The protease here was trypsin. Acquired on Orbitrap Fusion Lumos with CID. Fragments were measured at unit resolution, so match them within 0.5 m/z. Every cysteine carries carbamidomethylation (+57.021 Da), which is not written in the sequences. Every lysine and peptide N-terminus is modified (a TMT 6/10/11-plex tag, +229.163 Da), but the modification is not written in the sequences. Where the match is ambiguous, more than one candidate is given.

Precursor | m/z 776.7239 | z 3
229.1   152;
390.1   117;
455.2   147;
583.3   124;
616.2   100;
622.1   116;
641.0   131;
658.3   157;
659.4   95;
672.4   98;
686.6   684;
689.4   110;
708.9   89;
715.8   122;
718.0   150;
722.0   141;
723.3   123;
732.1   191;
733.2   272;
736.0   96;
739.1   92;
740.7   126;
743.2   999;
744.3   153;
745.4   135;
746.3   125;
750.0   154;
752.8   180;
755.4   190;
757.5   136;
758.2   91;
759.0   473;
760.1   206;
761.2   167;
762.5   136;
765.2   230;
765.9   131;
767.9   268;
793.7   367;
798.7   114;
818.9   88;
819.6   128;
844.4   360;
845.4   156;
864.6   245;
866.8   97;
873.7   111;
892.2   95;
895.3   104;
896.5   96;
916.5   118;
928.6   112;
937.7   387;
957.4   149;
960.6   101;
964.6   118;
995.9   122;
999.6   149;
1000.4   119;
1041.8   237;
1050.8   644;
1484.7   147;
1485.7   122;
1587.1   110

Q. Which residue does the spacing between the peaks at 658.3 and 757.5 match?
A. The gap comes to 99.2. The residue that fits is valine (V), residue mass 99.1.

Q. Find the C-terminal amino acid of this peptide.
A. It is leucine or isoleucine (L/I).

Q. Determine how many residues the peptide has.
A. The peptide is 19 residues long.

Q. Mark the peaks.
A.
mz,ion
229.1,y2
455.2,y4
583.3,y5
844.4,y7
957.4,y8
658.3,b5
757.5,b6
999.6,b8
622.1,b10²⁺
686.6,b11²⁺
1484.7,b12
743.2,b12²⁺
793.7,b13²⁺
873.7,b14²⁺
937.7,b15²⁺
1050.8,b17²⁺
864.6,b14-H2O²⁺
928.6,b15-H2O²⁺
845.4,y7 iso1
1000.4,b8 iso1
1485.7,b12 iso1

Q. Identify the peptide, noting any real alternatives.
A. GGSVQVLEDQELTCQPEPL (prob. 0.99)

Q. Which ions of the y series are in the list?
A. y2, y4, y5, y7 and y8.